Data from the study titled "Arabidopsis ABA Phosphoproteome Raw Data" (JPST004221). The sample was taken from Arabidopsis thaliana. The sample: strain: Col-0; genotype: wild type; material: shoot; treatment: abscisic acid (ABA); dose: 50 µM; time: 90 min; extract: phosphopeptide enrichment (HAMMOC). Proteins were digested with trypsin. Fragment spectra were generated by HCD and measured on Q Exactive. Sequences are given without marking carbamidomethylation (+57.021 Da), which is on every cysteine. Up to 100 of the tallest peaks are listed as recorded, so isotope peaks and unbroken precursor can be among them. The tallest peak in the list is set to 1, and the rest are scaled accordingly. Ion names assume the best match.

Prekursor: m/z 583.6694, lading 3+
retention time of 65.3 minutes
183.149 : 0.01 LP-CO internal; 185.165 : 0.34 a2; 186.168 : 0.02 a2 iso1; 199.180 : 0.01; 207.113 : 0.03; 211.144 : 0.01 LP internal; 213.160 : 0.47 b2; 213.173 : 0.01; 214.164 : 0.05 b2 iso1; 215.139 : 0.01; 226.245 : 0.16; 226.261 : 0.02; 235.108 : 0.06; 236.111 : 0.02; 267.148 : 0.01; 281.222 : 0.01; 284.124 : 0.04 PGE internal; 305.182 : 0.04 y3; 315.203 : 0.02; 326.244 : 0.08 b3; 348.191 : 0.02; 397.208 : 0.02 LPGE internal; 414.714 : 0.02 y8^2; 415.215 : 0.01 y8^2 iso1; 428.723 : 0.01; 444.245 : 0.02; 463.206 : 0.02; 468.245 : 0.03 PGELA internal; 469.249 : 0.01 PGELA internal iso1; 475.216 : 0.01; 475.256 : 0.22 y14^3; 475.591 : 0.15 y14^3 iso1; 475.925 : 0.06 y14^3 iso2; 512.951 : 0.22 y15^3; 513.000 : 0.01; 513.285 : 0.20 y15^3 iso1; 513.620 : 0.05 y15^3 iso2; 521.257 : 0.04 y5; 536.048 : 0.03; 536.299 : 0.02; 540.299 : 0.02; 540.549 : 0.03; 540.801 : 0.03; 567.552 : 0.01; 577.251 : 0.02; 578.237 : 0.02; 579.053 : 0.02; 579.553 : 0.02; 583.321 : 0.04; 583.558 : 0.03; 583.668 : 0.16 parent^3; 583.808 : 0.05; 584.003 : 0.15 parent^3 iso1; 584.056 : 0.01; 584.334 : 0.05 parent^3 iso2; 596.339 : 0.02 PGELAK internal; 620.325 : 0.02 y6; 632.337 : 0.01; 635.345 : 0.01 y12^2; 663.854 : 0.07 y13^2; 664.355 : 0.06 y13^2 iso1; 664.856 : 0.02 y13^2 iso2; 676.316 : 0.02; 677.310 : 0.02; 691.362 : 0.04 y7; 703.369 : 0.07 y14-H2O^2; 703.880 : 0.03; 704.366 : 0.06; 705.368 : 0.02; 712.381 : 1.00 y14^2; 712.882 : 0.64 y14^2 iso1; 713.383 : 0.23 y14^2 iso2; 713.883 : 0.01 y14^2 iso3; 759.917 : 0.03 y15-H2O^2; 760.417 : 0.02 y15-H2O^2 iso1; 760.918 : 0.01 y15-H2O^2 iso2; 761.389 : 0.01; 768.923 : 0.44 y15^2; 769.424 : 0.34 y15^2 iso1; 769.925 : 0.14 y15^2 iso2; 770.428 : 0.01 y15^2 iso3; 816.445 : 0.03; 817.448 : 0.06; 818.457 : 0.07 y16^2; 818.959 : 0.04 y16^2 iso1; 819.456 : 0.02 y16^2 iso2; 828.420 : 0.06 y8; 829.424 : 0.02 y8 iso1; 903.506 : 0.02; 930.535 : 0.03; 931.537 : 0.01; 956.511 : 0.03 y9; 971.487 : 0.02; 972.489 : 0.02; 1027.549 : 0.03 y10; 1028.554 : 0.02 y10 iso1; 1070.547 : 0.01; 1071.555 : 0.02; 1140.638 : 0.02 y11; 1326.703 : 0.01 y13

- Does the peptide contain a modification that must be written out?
  No, none to report.

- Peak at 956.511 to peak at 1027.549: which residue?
  The gap is 71.038, which matches alanine (A), residue mass 71.037.

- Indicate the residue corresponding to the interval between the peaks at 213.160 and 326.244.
  Gap of 113.084 observed, consistent with residue mass 113.084 for leucine or isoleucine (L/I).

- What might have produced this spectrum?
  #1 LVLPGELAKHAVSEGTK (confidence 0.99)